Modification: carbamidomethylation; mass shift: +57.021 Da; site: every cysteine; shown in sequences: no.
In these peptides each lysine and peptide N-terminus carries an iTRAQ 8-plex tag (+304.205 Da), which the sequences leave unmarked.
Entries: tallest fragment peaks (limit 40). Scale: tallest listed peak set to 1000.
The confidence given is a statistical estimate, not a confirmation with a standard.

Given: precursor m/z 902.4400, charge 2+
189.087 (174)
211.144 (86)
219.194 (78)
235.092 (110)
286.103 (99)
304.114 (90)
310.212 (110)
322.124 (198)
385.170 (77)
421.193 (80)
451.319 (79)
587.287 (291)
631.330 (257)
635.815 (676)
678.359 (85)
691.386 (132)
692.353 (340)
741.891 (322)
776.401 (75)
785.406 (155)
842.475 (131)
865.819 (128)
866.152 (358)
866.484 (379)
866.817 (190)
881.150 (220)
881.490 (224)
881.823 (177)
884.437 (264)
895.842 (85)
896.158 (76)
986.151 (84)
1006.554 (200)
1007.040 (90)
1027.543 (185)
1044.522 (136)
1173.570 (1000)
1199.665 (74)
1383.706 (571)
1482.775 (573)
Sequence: GFLGYSDEPLVSTD
Estimated confidence: probable
Error: -12.6 ppm; Intensity explained: 38%; Bond coverage: 6 of 13; Source protein: Glyceraldehyde-3-phosphate dehydrogenase (GapC1, Q9M7R4); Location: 311-324
Identified fragments:
235.092  y2
322.124  y3
421.193  y4
631.330  y6
842.475  b5
1044.522  b7
1173.570  b8
1383.706  b10
1482.775  b11
304.114  y3-H2O
310.212  int PLV

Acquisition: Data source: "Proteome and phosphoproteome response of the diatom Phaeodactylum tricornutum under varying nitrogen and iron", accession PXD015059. Sample origin: Phaeodactylum tricornutum. Trypsin digestion, iTRAQ 8-plex labelling, fractionation, IMAC phosphopeptide enrichment for phospho runs, LC-MS/MS on LTQ Orbitrap Velos or Velos Pro. Conditions of this sample: material: cells. The proteins had been digested by trypsin. MS/MS acquired on LTQ Orbitrap Velos.